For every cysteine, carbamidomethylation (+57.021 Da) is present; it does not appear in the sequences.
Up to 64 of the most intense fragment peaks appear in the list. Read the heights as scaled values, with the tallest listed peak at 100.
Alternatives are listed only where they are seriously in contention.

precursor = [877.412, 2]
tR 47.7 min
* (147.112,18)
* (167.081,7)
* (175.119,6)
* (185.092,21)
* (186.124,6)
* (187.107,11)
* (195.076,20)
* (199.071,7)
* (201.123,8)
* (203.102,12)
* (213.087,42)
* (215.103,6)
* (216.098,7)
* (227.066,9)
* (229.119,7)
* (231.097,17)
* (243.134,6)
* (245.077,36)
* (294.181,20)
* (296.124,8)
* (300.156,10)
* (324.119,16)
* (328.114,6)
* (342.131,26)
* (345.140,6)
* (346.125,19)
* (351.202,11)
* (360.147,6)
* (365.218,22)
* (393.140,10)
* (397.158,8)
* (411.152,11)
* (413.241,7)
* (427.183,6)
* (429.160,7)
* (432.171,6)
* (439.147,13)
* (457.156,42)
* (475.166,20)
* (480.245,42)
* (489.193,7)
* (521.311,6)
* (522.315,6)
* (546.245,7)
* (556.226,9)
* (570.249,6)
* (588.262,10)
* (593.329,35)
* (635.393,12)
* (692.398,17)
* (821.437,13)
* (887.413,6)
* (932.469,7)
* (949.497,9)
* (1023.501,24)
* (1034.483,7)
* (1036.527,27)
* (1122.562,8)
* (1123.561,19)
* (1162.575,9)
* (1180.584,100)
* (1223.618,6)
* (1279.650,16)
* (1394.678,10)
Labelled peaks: 147.112 is y1, 294.181 is y2, 365.218 is y3, 480.245 is y4, 593.329 is y5, 692.398 is y6, 821.437 is y7, 949.497 is y8, 1036.527 is y9, 1123.561 is y10, 1180.584 is y11, 1279.650 is y12, 1394.678 is y13, 231.097 is b2, 475.166 is b4, 932.469 is y8-NH3, 1162.575 is y11-H2O, 213.087 is b2-H2O, 342.131 is b3-H2O, 457.156 is b4-H2O, 556.226 is b5-H2O, 203.102 is a2, 187.107 is int(N(+0.98)V-CO), 201.123 is int(EV-CO), 215.103 is int(N(+0.98)V), 216.098 is int(SQ), 227.066 is int(EN(+0.98)-H2O), 229.119 is int(EV), 245.077 is int(EN(+0.98)), 300.156 is int(IN(+0.98)A), 328.114 is int(TEN(+0.98)-H2O), 345.140 is int(SQE), 346.125 is int(TEN(+0.98)), 432.171 is int(SSQE)
Peptide call: ETEN(+0.98)VGSSQEVIN(+0.98)AFK
Posterior probability: 0.99
Modified residues: deamidation on N4 and deamidation on N13
Molecular formula: C74H116N18O31
Matched intensity: 70%
Bond coverage: 14 of 15
Stretches of unproven order: E1-T2

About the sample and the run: The protease here was trypsin. Instrument = Orbitrap Fusion Lumos.